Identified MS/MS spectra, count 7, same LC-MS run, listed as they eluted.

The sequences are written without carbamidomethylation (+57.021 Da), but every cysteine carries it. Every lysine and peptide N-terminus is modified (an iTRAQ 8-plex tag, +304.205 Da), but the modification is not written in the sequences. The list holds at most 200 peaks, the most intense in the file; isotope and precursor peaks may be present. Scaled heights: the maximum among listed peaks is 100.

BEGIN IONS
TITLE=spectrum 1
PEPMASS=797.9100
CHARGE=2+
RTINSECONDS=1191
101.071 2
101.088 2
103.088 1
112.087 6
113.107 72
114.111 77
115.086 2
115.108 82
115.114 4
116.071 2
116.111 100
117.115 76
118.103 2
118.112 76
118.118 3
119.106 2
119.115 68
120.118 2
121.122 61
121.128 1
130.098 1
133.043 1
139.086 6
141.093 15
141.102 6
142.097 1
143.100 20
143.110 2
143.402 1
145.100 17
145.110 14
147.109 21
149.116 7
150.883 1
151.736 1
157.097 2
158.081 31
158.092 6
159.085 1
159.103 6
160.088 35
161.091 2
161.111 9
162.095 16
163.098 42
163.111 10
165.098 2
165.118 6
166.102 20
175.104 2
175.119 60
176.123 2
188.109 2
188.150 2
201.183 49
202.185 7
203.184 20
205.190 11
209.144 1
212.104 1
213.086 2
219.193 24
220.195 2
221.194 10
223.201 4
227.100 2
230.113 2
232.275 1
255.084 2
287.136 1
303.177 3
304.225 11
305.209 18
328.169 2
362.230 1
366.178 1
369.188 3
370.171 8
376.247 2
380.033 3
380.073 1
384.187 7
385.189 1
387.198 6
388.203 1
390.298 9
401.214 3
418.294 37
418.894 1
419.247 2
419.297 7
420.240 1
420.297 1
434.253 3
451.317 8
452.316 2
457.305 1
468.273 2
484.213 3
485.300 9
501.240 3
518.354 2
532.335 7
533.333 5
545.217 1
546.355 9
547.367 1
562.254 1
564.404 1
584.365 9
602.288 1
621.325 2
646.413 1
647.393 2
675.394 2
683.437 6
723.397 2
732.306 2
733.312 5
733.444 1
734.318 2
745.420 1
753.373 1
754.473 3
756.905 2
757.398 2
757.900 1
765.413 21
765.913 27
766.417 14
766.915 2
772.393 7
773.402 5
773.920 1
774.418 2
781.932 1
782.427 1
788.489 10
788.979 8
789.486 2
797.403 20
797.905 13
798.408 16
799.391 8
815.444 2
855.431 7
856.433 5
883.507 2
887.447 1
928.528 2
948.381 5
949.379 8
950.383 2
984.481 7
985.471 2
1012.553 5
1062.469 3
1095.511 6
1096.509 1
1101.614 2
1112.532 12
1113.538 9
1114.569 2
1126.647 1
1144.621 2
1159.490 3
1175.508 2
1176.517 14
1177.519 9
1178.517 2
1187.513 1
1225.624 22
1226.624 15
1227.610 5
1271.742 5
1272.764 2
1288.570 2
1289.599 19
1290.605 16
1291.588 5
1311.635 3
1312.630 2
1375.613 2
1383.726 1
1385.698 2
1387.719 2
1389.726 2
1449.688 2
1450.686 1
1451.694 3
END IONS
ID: LQEM[+15.9949]GITNPDR at M+1
How sure: 0.99
Fragment annotation: 101.071 is Q immonium, 112.087 is R-NH3 immonium, 113.107 is tag reporter, 114.111 is tag reporter, 115.108 is tag reporter, 115.114 is tag reporter, 116.111 is tag reporter, 117.115 is tag reporter, 118.103 is tag reporter, 118.112 is tag reporter, 118.118 is tag reporter, 119.106 is tag reporter, 119.115 is tag reporter, 120.118 is tag reporter, 121.122 is tag reporter, 158.092 is y1-NH3, 175.119 is y1, 176.123 is y1 M+1, 369.188 is y3-H2O, 370.171 is y3-NH3, 387.198 is y3, 388.203 is y3 M+1, 390.298 is a1, 418.294 is b1, 419.297 is b1 M+1, 420.297 is b1 M+2, 484.213 is y4-NH3, 501.240 is y4, 518.354 is a2, 546.355 is b2, 602.288 is y5, 647.393 is a3, 675.394 is b3, 765.413 is p-CH4SO^2, 765.913 is p-CH4SO^2 M+1, 766.417 is p-CH4SO^2 M+2, 766.915 is p-CH4SO^2 M+3, 772.393 is y7, 773.402 is y7 M+1, 855.431 is y8-CH4SO, 856.433 is y8-CH4SO M+1, 1112.532 is y10-CH4SO, 1113.538 is y10-CH4SO M+1, 1159.490 is y10-NH3, 1176.517 is y10, 1177.519 is y10 M+1, 1178.517 is y10 M+2

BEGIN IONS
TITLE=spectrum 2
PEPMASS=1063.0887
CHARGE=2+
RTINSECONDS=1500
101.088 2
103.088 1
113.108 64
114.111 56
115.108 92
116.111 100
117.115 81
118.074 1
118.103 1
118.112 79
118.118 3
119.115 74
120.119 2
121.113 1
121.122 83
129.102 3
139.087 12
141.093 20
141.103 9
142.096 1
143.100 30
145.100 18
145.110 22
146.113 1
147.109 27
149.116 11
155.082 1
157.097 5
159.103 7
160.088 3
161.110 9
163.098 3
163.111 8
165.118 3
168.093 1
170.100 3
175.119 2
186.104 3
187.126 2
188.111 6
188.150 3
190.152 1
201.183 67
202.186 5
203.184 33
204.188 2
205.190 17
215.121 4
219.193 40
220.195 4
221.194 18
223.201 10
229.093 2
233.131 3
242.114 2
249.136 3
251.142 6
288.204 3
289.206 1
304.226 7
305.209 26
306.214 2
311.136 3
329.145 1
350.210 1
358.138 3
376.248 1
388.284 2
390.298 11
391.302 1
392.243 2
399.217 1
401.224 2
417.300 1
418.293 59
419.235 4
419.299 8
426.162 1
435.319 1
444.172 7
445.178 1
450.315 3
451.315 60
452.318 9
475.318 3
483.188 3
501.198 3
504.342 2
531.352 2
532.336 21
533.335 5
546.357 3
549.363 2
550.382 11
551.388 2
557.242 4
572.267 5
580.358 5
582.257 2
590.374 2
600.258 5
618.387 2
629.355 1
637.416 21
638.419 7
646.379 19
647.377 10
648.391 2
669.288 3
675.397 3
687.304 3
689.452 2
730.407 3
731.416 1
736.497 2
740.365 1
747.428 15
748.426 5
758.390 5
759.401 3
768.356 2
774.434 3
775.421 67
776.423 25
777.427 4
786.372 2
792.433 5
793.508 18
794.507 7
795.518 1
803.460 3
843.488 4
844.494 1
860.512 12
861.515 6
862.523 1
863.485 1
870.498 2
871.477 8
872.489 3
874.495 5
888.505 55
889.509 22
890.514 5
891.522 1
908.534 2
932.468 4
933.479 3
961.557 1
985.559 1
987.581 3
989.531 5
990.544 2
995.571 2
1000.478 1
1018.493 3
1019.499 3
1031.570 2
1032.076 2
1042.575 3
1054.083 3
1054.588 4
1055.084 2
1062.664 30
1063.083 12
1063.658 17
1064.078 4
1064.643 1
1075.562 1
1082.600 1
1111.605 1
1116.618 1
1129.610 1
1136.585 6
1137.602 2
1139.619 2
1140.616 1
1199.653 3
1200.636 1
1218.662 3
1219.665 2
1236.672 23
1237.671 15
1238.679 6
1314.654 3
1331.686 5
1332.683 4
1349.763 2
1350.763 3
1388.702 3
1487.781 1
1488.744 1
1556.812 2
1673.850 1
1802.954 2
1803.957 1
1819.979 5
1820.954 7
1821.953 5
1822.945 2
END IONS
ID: LNNELPGSSN[+0.9840]GVSVK at M+1
How sure: 0.90
Fragment annotation: 113.108 is tag reporter, 114.111 is tag reporter, 115.108 is tag reporter, 116.111 is tag reporter, 117.115 is tag reporter, 118.103 is tag reporter, 118.112 is tag reporter, 118.118 is tag reporter, 119.115 is tag reporter, 120.119 is tag reporter, 121.113 is tag reporter, 121.122 is tag reporter, 242.114 is int. PGS, 305.209 is intact tag, 306.214 is intact tag M+1, 329.145 is int. PGSS, 390.298 is a1, 391.302 is a1 M+1, 418.293 is b1, 419.299 is b1 M+1, 444.172 is int. PGSSN[+0.9840], 445.178 is int. PGSSN[+0.9840] M+1, 451.315 is y1, 452.318 is y1 M+1, 504.342 is a2, 532.336 is b2, 533.335 is b2 M+1, 550.382 is y2, 551.388 is y2 M+1, 618.387 is a3, 629.355 is b3-NH3, 637.416 is y3, 638.419 is y3 M+1, 646.379 is b3, 647.377 is b3 M+1, 736.497 is y4, 747.428 is a4, 748.426 is a4 M+1, 758.390 is b4-NH3, 775.421 is b4, 776.423 is b4 M+1, 777.427 is b4 M+2, 793.508 is y5, 794.507 is y5 M+1, 860.512 is a5, 861.515 is a5 M+1, 862.523 is a5 M+2, 870.498 is b5-H2O, 871.477 is b5-NH3, 872.489 is b5-NH3 M+1, 888.505 is b5, 889.509 is b5 M+1, 890.514 is b5 M+2, 891.522 is b5 M+3, 908.534 is y6, 985.559 is b6, 995.571 is y7, 1042.575 is b7, 1054.083 is p-NH3^2, 1054.588 is p-NH3^2 M+1, 1055.084 is p-NH3^2 M+2, 1082.600 is y8, 1111.605 is b8-H2O, 1129.610 is b8, 1139.619 is y9, 1140.616 is y9 M+1, 1218.662 is y10-H2O, 1219.665 is y10-H2O M+1, 1236.672 is y10, 1237.671 is y10 M+1, 1238.679 is y10 M+2, 1314.654 is b10-NH3, 1331.686 is b10, 1332.683 is b10 M+1, 1349.763 is y11, 1350.763 is y11 M+1, 1388.702 is b11, 1487.781 is b12, 1673.850 is b14

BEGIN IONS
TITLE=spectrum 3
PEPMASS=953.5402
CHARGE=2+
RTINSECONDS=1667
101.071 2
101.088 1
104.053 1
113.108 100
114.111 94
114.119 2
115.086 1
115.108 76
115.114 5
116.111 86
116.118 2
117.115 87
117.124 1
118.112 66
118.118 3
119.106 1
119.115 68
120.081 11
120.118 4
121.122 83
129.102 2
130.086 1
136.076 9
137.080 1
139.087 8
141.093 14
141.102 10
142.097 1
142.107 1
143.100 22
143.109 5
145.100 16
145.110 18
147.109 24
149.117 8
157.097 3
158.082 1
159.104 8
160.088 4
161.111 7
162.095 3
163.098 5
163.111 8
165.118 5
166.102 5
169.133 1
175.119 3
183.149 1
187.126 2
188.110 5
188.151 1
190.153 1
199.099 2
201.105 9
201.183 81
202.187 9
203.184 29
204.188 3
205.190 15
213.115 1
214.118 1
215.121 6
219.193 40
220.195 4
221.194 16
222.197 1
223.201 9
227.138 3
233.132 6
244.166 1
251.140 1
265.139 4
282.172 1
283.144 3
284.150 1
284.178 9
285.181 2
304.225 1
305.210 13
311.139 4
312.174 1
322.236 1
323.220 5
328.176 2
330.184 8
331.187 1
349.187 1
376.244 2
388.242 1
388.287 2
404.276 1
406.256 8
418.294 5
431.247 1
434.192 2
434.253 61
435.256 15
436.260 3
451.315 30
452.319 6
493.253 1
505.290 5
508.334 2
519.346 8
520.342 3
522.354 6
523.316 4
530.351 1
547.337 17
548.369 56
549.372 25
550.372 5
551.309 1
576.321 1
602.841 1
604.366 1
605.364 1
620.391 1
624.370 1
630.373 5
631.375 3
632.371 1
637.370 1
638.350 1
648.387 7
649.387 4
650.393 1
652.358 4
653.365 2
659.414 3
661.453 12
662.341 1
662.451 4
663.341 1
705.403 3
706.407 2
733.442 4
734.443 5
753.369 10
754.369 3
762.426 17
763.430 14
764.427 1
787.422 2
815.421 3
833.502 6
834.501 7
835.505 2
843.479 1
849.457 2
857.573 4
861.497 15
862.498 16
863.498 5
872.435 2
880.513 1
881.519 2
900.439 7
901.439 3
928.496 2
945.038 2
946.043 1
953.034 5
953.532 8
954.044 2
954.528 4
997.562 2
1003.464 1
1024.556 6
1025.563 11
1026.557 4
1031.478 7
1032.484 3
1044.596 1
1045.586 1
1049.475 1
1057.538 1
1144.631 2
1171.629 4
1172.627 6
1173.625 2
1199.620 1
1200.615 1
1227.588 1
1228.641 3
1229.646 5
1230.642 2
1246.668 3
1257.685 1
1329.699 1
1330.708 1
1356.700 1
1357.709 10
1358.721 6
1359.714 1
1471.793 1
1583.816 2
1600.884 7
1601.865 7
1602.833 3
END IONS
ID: ELTGGVYFGQPK at M+2
How sure: 0.90
Competing matches: ELTGGVYFGQ[+0.9840]PK at M+1 [0.05]
Fragment annotation, taking the likeliest candidate: 101.071 is Q immonium, 113.108 is tag reporter, 114.111 is tag reporter, 114.119 is tag reporter, 115.108 is tag reporter, 115.114 is tag reporter, 116.111 is tag reporter, 116.118 is tag reporter, 117.115 is tag reporter, 118.112 is tag reporter, 118.118 is tag reporter, 119.106 is tag reporter, 119.115 is tag reporter, 120.118 is tag reporter, 121.122 is tag reporter, 136.076 is Y immonium, 137.080 is Y immonium M+1, 214.118 is int. GGV, 305.210 is intact tag, 406.256 is a1, 434.253 is b1, 435.256 is b1 M+1, 436.260 is b1 M+2, 451.315 is y1, 452.319 is y1 M+1, 519.346 is a2, 547.337 is b2, 548.369 is y2, 549.372 is y2 M+1, 550.372 is y2 M+2, 620.391 is a3, 630.373 is b3-H2O, 631.375 is b3-H2O M+1, 648.387 is b3, 649.387 is b3 M+1, 650.393 is b3 M+2, 705.403 is b4, 706.407 is b4 M+1, 733.442 is y4, 734.443 is y4 M+1, 762.426 is b5, 763.430 is b5 M+1, 764.427 is b5 M+2, 833.502 is a6, 834.501 is a6 M+1, 835.505 is a6 M+2, 843.479 is b6-H2O, 861.497 is b6, 862.498 is b6 M+1, 863.498 is b6 M+2, 880.513 is y5, 881.519 is y5 M+1, 1024.556 is b7, 1025.563 is b7 M+1, 1171.629 is b8, 1172.627 is b8 M+1, 1173.625 is b8 M+2, 1228.641 is b9, 1229.646 is b9 M+1, 1230.642 is b9 M+2, 1356.700 is b10, 1357.709 is b10 M+1, 1358.721 is b10 M+2, 1359.714 is b10 M+3

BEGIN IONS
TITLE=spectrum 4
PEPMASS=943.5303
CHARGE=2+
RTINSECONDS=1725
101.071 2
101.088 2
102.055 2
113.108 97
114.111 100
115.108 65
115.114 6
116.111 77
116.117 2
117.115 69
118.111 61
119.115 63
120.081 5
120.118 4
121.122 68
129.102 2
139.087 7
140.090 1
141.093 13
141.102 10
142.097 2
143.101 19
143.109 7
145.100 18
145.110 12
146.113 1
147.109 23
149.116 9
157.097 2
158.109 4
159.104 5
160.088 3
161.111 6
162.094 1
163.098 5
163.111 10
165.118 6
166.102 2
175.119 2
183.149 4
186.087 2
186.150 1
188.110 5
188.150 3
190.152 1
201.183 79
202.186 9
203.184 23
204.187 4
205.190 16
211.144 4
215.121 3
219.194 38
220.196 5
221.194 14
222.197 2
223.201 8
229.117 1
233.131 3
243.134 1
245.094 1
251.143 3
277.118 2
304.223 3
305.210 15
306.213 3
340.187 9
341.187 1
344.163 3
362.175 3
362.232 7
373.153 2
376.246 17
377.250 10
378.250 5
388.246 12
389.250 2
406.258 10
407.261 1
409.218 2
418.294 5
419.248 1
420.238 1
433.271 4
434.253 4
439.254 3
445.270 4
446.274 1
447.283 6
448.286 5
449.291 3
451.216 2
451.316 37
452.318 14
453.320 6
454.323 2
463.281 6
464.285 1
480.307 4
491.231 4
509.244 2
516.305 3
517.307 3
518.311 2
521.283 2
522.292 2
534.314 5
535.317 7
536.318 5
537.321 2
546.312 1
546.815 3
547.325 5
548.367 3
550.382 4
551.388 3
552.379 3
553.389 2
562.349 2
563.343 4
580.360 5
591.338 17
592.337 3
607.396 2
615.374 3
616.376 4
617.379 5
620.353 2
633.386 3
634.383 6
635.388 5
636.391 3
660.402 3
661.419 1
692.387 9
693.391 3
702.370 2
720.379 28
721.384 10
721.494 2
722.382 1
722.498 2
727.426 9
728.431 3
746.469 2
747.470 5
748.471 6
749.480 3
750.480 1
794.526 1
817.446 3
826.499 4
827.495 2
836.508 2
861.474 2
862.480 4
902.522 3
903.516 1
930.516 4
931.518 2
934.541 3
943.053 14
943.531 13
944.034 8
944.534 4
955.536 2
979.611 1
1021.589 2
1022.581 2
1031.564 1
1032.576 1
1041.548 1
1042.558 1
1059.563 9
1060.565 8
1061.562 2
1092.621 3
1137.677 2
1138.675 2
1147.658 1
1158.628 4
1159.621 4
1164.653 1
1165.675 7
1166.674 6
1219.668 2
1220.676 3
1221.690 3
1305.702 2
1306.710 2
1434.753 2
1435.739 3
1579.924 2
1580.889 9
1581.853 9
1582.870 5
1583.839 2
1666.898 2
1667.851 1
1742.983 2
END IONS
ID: TGQEPLEVFEK at M+1
How sure: 0.99
Fragment annotation: 101.071 is Q immonium, 102.055 is E immonium, 113.108 is tag reporter, 114.111 is tag reporter, 115.108 is tag reporter, 115.114 is tag reporter, 116.111 is tag reporter, 116.117 is tag reporter, 117.115 is tag reporter, 118.111 is tag reporter, 119.115 is tag reporter, 120.118 is tag reporter, 121.122 is tag reporter, 305.210 is intact tag, 306.213 is intact tag M+1, 340.187 is int. EPL, 341.187 is int. EPL M+1, 406.258 is b1, 407.261 is b1 M+1, 439.254 is int. PLEV, 445.270 is b2-H2O, 446.274 is b2-H2O M+1, 451.316 is y1, 452.318 is y1 M+1, 453.320 is y1 M+2, 454.323 is y1 M+3, 463.281 is b2, 464.285 is b2 M+1, 562.349 is y2-H2O, 563.343 is a3, 580.360 is y2, 591.338 is b3, 592.337 is b3 M+1, 692.387 is a4, 693.391 is a4 M+1, 702.370 is b4-H2O, 720.379 is b4, 721.384 is b4 M+1, 722.382 is b4 M+2, 727.426 is y3, 728.431 is y3 M+1, 817.446 is b5, 826.499 is y4, 827.495 is y4 M+1, 902.522 is a6, 930.516 is b6, 931.518 is b6 M+1, 955.536 is y5, 1031.564 is a7, 1032.576 is a7 M+1, 1041.548 is b7-H2O, 1042.558 is b7-H2O M+1, 1059.563 is b7, 1060.565 is b7 M+1, 1061.562 is b7 M+2, 1147.658 is y7-H2O, 1158.628 is b8, 1159.621 is b8 M+1, 1165.675 is y7, 1166.674 is y7 M+1, 1305.702 is b9, 1306.710 is b9 M+1, 1434.753 is b10

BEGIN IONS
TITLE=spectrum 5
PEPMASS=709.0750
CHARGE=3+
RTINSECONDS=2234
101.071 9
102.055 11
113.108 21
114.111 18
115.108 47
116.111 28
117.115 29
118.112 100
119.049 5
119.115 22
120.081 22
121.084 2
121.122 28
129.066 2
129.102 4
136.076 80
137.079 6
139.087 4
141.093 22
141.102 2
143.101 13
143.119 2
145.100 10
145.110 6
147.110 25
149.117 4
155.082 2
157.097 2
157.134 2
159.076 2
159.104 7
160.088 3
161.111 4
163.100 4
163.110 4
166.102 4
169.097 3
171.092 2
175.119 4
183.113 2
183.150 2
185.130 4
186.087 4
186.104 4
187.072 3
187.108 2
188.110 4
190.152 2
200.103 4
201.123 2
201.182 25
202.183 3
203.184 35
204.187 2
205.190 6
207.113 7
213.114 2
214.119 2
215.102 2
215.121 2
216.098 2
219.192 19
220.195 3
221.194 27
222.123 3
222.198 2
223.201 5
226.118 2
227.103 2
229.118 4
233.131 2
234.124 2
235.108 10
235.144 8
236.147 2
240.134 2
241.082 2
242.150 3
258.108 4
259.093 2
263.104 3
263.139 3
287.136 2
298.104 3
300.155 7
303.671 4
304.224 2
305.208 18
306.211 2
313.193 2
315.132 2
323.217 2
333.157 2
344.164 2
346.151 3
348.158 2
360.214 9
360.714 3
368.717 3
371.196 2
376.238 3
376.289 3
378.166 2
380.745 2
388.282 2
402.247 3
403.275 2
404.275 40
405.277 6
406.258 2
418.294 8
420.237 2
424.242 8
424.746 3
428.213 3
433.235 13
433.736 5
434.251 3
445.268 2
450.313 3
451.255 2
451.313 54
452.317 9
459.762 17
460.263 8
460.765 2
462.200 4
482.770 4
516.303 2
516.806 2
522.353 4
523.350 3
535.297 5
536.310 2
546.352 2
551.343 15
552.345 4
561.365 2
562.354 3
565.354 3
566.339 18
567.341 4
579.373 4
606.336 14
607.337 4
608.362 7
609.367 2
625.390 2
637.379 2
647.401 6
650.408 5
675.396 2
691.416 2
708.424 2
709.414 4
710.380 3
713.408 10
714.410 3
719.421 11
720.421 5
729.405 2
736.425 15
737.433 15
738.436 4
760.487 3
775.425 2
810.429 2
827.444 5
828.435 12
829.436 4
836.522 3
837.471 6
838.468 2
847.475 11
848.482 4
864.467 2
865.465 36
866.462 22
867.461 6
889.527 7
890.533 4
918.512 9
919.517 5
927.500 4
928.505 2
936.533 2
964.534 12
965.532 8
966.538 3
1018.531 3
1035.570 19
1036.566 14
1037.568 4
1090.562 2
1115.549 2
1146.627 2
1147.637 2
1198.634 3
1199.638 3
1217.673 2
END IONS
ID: TEALQALDAAVSAQK at M+1
How sure: 0.90
Fragment annotation: 101.071 is Q immonium, 102.055 is E immonium, 113.108 is tag reporter, 114.111 is tag reporter, 115.108 is tag reporter, 116.111 is tag reporter, 117.115 is tag reporter, 118.112 is tag reporter, 119.115 is tag reporter, 121.122 is tag reporter, 305.208 is intact tag, 306.211 is intact tag M+1, 360.214 is y4-H2O^2, 360.714 is y4-H2O^2 M+1, 406.258 is b1, 445.268 is y6-H2O^2, 451.313 is y1, 452.317 is y1 M+1, 535.297 is b2, 561.365 is y2-H2O, 579.373 is y2, 606.336 is b3, 607.337 is b3 M+1, 650.408 is y3, 719.421 is b4, 720.421 is b4 M+1, 847.475 is b5, 848.482 is b5 M+1, 889.527 is y6-H2O, 890.533 is y6-H2O M+1, 918.512 is b6, 919.517 is b6 M+1, 1146.627 is b8, 1147.637 is b8 M+1, 1217.673 is b9

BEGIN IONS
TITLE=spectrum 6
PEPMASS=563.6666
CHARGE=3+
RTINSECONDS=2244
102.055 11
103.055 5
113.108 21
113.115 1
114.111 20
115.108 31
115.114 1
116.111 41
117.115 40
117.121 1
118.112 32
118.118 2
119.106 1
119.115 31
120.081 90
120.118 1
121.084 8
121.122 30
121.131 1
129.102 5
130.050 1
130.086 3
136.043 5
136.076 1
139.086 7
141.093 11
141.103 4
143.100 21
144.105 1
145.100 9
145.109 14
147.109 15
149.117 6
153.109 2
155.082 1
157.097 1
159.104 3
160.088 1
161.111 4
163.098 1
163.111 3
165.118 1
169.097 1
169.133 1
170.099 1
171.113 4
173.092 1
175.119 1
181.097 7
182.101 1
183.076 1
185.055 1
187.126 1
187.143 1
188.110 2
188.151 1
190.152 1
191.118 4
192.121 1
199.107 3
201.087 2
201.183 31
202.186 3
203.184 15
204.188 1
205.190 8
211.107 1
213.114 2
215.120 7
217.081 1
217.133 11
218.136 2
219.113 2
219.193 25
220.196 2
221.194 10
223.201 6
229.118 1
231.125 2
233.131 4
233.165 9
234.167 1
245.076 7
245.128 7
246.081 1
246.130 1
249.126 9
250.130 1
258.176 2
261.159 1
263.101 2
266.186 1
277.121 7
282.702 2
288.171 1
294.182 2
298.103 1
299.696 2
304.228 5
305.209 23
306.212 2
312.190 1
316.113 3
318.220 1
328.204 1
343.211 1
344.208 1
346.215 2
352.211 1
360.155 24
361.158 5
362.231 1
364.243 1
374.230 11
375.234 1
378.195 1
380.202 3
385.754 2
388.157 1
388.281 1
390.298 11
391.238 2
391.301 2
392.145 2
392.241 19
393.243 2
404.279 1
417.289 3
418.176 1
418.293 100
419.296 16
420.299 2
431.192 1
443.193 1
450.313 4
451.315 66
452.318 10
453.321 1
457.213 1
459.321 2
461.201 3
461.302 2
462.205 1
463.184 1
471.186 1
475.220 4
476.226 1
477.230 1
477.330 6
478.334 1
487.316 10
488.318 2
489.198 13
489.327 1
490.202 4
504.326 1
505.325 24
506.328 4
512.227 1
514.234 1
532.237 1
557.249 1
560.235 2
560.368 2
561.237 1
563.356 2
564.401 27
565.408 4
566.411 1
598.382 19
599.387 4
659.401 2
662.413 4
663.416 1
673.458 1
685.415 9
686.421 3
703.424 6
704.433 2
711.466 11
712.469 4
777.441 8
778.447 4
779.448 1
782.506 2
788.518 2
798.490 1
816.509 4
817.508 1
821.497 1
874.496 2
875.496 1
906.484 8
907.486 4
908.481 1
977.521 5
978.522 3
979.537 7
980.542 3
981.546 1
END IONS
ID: IPFDEAFLK at M+1
How sure: 0.99
Fragment annotation: 102.055 is E immonium, 113.108 is tag reporter, 113.115 is tag reporter, 114.111 is tag reporter, 115.108 is tag reporter, 115.114 is tag reporter, 116.111 is tag reporter, 117.115 is tag reporter, 117.121 is tag reporter, 118.112 is tag reporter, 118.118 is tag reporter, 119.106 is tag reporter, 119.115 is tag reporter, 120.118 is tag reporter, 121.122 is tag reporter, 282.702 is y2^2, 298.103 is int. DEA-H2O, 305.209 is intact tag, 306.212 is intact tag M+1, 316.113 is int. DEA, 360.155 is int. PFD, 361.158 is int. PFD M+1, 390.298 is a1, 391.301 is a1 M+1, 392.145 is int. FDE, 418.293 is b1, 419.296 is b1 M+1, 420.299 is b1 M+2, 451.315 is y1, 452.318 is y1 M+1, 453.321 is y1 M+2, 489.198 is int. PFDE, 490.202 is int. PFDE M+1, 560.235 is int. PFDEA, 561.237 is int. PFDEA M+1, 662.413 is b3, 663.416 is b3 M+1, 711.466 is y3, 712.469 is y3 M+1, 777.441 is b4, 778.447 is b4 M+1, 779.448 is b4 M+2, 782.506 is y4, 906.484 is b5, 907.486 is b5 M+1, 977.521 is b6, 978.522 is b6 M+1

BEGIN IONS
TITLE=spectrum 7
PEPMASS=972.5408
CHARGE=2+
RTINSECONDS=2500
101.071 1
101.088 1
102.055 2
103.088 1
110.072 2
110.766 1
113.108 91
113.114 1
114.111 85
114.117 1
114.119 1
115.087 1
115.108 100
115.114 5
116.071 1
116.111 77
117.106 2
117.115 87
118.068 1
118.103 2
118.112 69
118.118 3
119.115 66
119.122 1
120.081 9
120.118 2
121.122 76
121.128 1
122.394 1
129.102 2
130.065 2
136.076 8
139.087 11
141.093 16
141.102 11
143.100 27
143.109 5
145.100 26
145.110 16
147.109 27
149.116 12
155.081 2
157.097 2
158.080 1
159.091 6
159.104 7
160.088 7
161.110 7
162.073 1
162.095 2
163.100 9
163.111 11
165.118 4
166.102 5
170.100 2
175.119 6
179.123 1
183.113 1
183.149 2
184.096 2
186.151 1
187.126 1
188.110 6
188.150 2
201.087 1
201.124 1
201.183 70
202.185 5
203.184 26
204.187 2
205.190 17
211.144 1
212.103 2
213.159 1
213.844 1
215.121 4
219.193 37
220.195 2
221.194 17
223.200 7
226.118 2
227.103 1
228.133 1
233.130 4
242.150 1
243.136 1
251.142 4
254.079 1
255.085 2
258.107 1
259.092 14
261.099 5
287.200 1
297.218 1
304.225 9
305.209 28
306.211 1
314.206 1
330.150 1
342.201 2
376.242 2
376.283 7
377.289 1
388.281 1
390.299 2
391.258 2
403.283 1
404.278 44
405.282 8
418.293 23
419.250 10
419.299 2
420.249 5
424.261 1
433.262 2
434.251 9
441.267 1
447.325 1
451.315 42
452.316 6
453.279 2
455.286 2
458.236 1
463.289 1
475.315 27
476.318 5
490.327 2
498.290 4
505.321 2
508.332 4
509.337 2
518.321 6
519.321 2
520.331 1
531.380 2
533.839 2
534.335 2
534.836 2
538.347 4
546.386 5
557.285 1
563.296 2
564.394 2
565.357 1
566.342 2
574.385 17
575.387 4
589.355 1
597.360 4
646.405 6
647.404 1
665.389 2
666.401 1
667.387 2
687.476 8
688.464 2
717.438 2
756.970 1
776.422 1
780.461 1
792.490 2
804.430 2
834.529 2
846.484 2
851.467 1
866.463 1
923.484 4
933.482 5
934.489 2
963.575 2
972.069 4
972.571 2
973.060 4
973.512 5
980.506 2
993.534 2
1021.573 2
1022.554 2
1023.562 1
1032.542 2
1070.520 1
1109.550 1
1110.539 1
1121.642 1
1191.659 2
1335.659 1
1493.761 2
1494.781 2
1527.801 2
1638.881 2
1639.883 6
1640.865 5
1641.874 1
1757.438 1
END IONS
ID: VAVLFEGGNWDK at M+1
How sure: 0.99
Fragment annotation: 102.055 is E immonium, 113.108 is tag reporter, 113.114 is tag reporter, 114.111 is tag reporter, 114.117 is tag reporter, 114.119 is tag reporter, 115.108 is tag reporter, 115.114 is tag reporter, 116.111 is tag reporter, 117.106 is tag reporter, 117.115 is tag reporter, 118.103 is tag reporter, 118.112 is tag reporter, 118.118 is tag reporter, 119.115 is tag reporter, 119.122 is tag reporter, 120.118 is tag reporter, 121.122 is tag reporter, 159.091 is W immonium, 305.209 is intact tag, 306.211 is intact tag M+1, 376.283 is a1, 377.289 is a1 M+1, 404.278 is b1, 405.282 is b1 M+1, 447.325 is a2, 451.315 is y1, 452.316 is y1 M+1, 475.315 is b2, 476.318 is b2 M+1, 546.386 is a3, 566.342 is y2, 574.385 is b3, 575.387 is b3 M+1, 834.529 is b5, 866.463 is y4, 923.484 is y5, 963.575 is b6, 980.506 is y6, 1109.550 is y7, 1191.659 is b9

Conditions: The sample originates from Microcystis aeruginosa. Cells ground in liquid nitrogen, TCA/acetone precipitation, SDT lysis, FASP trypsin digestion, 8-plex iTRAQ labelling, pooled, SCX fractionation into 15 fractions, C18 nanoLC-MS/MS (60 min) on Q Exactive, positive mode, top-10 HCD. Sample conditions: strain: FACHB-905; material: cells; medium: BG-11 with varied phosphorus; time: 7 days; mixed conditions: phosphorus 5.4 mg/L (2 replicates), 0.054 mg/L (3 replicates), 0 mg/L (3 replicates); fraction: SCX fraction 5. Digested with trypsin. The mass spectrometer used was Q Exactive HF, with HCD as the fragmentation method.